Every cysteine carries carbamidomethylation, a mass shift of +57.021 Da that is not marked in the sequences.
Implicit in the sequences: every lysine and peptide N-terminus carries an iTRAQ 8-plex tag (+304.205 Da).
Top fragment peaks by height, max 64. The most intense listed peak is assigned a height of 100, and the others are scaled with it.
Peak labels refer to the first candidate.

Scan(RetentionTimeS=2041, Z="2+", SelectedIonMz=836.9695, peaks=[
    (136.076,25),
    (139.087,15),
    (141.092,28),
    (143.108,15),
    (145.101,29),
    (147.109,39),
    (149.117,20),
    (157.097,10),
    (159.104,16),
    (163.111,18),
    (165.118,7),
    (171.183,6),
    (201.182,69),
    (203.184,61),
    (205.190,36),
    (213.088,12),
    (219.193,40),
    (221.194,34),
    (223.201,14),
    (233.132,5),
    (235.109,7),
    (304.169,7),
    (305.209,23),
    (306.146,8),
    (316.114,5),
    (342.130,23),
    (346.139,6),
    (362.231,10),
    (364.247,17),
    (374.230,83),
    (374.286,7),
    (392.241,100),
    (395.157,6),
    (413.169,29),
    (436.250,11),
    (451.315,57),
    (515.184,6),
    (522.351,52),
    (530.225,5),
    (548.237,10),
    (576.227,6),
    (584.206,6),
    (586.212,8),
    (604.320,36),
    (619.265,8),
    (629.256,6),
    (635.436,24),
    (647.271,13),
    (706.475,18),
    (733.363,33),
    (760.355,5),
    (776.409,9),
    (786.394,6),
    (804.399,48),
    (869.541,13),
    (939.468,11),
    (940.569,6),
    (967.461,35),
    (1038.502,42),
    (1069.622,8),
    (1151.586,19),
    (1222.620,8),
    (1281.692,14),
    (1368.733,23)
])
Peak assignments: 451.315 [y_1]; 522.351 [y_2]; 635.436 [y_3]; 706.475 [y_4]; 869.541 [y_5]; 940.569 [y_6]; 1069.622 [y_7]; 1281.692 [y_9]; 392.241 [b_1]; 604.320 [b_3]; 733.363 [b_4]; 804.399 [b_5]; 967.461 [b_6]; 1038.502 [b_7]; 1151.586 [b_8]; 1222.620 [b_9]; 786.394 [b_5-H2O]; 364.247 [a_1]; 776.409 [a_5]; 939.468 [a_6]; 213.088 [int(PD)]; 316.114 [int(DEA)]; 342.130 [int(PDE)]; 576.227 [int(PDEAY)]; 136.076 [Imm-Y]; 305.209 [intact tag]
Peptide: SPDEAYAIAK [99%]
Mods: only the fixed ones
Elemental formula: C61[13C]14H121N17[15N]2O23
Intensity explained: 47%
Taxon: Capra hircus
Measured neutral mass: 1671.924 Da

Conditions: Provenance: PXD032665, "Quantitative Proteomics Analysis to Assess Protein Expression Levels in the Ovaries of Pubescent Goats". The sample derives from Capra hircus. Experimental condition: strain: Anhui white goat; material: ovary; itraq mix: prepubertal and pubertal ovaries. The proteins were cleaved with trypsin. Data acquired on Q Exactive HF.